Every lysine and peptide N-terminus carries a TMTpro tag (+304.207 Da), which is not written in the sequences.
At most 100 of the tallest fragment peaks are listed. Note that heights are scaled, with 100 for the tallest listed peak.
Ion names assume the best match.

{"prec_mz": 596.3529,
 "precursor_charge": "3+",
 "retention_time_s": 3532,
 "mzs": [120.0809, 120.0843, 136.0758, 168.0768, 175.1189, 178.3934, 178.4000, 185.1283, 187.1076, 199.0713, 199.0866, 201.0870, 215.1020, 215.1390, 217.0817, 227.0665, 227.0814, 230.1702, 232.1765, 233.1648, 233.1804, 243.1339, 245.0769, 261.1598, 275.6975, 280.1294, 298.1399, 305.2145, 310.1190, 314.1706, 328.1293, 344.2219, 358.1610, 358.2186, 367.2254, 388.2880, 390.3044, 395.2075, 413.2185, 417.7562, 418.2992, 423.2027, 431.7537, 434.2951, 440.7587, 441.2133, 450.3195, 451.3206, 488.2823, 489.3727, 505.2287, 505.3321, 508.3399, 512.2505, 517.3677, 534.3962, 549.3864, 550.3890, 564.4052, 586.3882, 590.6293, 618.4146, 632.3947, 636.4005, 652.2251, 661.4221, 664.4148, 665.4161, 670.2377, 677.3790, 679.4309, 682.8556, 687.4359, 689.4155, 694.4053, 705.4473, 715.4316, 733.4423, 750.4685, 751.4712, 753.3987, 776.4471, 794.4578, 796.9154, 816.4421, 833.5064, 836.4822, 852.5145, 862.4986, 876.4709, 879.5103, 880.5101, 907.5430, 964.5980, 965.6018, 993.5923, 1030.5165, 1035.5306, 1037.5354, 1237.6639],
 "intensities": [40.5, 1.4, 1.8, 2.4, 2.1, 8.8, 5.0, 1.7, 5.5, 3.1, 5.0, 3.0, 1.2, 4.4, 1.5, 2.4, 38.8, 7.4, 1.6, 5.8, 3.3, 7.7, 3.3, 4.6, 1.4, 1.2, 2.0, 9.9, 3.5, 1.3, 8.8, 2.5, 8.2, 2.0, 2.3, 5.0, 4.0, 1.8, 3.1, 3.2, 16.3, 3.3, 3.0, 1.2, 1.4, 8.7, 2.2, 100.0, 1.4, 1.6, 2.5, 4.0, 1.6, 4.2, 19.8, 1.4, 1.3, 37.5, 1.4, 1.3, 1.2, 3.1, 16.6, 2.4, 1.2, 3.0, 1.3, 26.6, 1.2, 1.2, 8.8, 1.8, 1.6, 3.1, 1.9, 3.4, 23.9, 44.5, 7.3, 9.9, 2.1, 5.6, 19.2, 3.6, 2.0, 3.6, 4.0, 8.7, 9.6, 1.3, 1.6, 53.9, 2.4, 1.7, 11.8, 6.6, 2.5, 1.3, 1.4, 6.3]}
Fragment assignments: immonium F (120.0809), int. VD-CO (187.1076), int. DT-H2O (199.0713), int. VD (215.1020), int. LE-CO (215.1390), int. DT (217.0817), int. ED-H2O (227.0665), int. FL-CO (233.1648), int. LE (243.1339), int. ED (245.0769), int. FL (261.1598), y2++ (275.6975), whole tag (305.2145), int. LED (358.1610), a1+ (390.3044), b1+ (418.2992), y1-NH3+ (434.2951), y1+ (451.3206), a2+ (489.3727), int. FLED (505.2287), b2+ (517.3677), y2+ (550.3890), b3+ (632.3947), y3+ (665.4161), a4+ (705.4473), b4-H2O+ (715.4316), b4+ (733.4423), y4-H2O+ (776.4471), y4+ (794.4578), a5+ (852.5145), b5-H2O+ (862.4986), b5+ (880.5101), y5+ (907.5430), a6+ (965.6018), b6+ (993.5923), b8+ (1237.6639)
First choice: LVDTFLEDVK (99%)
Modifications: only the fixed ones
Molecular formula: C70[13C]14H137N13[15N]4O24
Calculated monoisotopic mass: 1786.0373 Da
Precursor mass error: -0.3 ppm
Share of listed intensity explained: 70%
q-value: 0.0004
Protein match: Alpha-1-antiproteinase (SERPINA1, P34955)
Residues: 148-157
Organism: Bos taurus
Order taken from the database: none

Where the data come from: Species of origin: Saccharomyces cerevisiae. Cells harvested by centrifugation, rinsed with 20% TCA, digested, TMT-labelled and multiplexed; proteome and phosphopeptide-enriched fractions analysed on Orbitrap Fusion Lumos and Orbitrap Eclipse. Proteins were cut into peptides with trypsin. Fragmentation: HCD.